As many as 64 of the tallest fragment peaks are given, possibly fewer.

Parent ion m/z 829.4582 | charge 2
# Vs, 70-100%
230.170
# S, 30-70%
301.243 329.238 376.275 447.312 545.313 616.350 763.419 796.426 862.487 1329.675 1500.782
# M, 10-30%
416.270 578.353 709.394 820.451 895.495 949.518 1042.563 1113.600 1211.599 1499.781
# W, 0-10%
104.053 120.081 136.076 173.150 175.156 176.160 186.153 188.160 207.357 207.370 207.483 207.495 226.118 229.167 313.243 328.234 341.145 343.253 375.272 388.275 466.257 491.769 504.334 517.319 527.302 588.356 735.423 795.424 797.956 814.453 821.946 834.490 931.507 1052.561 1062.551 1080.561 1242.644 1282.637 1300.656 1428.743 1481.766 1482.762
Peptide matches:
1. (+229.16)-VSEAFVSMMAK(+229.16)	0.99
PTMs: a TMT 6/10/11-plex tag on the N-terminus and a TMT 6/10/11-plex tag on K11
Chemical formula: C68[13C]8H126N14[15N]2O20S2
Calculated mass: 1656.8985 Da
Share of listed intensity explained: 83%
Bond coverage: 10 of 10
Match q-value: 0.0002
Protein match: ABC transporter substrate-binding protein (DQK91_19555, A0A6P1ZEQ2)
Taxon: Oceanidesulfovibrio marinus
Peaks accounted for: immonium M at 104.053 | immonium F at 120.081 | intact tag at 230.170 | a1 at 301.243 | b1 at 329.238 | y1 at 376.275 | a2 at 388.275 | b2 at 416.270 | y2 at 447.312 | a3 at 517.319 | b3-H2O at 527.302 | b3 at 545.313 | y3 at 578.353 | a4 at 588.356 | b4 at 616.350 | y4 at 709.394 | a5 at 735.423 | b5 at 763.419 | y5 at 796.426 | precursor-H2O 2+ at 820.451 | a6 at 834.490 | b6 at 862.487 | y6 at 895.495 | b7-H2O at 931.507 | b7 at 949.518 | y7 at 1042.563 | a8 at 1052.561 | b8-H2O at 1062.551 | b8 at 1080.561 | y8 at 1113.600 | b9 at 1211.599 | y9 at 1242.644 | b10 at 1282.637 | y10 at 1329.675

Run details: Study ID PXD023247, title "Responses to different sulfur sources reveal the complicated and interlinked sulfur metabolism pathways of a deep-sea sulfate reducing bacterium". Species of origin: Oceanidesulfovibrio marinus. Experimental condition: run type: fraction series; strain: CS1; material: cells. Digest: trypsin. The mass spectrometer used was Q Exactive Plus, with HCD as the fragmentation method.